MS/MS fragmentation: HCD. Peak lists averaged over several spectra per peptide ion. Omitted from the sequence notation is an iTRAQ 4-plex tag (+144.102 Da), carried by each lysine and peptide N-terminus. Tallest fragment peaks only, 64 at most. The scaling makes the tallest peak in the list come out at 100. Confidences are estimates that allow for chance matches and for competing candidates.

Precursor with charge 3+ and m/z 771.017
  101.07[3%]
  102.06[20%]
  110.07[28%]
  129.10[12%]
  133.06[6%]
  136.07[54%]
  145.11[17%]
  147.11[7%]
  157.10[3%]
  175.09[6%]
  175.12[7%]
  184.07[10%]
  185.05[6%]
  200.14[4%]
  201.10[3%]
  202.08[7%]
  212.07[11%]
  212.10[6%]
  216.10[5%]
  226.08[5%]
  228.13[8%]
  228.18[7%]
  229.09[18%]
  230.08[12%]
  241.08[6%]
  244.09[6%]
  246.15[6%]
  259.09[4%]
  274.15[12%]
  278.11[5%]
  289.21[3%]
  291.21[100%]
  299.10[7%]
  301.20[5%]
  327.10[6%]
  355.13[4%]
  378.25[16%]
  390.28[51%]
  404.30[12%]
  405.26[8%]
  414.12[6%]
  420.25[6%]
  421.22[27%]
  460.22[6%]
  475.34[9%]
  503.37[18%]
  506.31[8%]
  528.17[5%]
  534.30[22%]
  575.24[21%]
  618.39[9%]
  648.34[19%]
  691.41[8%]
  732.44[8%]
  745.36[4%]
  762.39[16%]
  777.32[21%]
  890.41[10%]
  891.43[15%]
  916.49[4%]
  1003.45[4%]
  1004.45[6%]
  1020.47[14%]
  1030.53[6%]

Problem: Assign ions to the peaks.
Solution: 291.21 -> y1 +K, 390.28 -> y2 +V, 503.37 -> y3 +I, 618.39 -> y4 +D, 732.44 -> y5 +N, 274.15 -> b1 +E, 421.22 -> b2 +F, 534.30 -> b3 +I, 648.34 -> b4 +N, 762.39 -> b5 +N, 891.43 -> b6 +E, 1020.47 -> b7 +E, 916.49 -> y7-H3PO4, 1030.53 -> y8-H3PO4, 745.36 -> b5-NH3, 1003.45 -> b7-NH3, 246.15 -> a1, 506.31 -> a3, 200.14 -> int IN-CO, 201.10 -> int NN-CO, 202.08 -> int DN-CO, 216.10 -> int NE-CO, 226.08 -> int NE-H2O, 228.13 -> int IN, 229.09 -> int NN, 230.08 -> int DN, 241.08 -> int EE-H2O, 244.09 -> int NE, 259.09 -> int EE, 278.11 -> int YN, 102.06 -> imm E, 136.07 -> imm Y, 145.11 -> cleaved tag

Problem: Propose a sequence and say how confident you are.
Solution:
1) EFINNEEYNS(ph)DNDIVK | good

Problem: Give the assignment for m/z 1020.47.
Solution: m/z 1020.47 corresponds to b7, i.e. the first 7 residues (EFINNEE), charge 1+.

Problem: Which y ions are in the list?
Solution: y1, y2, y3, y4 and y5.